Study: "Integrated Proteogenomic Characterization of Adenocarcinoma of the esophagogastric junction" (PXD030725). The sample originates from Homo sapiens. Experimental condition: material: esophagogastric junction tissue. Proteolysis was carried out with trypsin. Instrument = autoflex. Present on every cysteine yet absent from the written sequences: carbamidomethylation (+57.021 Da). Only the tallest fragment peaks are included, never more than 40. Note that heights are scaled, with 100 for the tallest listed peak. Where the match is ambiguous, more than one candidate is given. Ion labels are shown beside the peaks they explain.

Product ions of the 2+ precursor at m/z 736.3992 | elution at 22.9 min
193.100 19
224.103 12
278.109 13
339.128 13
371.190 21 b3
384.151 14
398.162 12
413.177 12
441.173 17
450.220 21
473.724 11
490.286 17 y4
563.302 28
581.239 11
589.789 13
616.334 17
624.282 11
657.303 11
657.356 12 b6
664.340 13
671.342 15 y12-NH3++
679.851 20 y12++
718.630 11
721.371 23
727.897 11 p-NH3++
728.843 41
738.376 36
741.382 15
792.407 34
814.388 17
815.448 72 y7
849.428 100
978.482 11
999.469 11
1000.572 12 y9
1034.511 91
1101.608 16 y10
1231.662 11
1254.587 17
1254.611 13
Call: LQETGKPLDETLK (0.65) / something unlisted (0.35)
Measured neutral mass: 1470.784 Da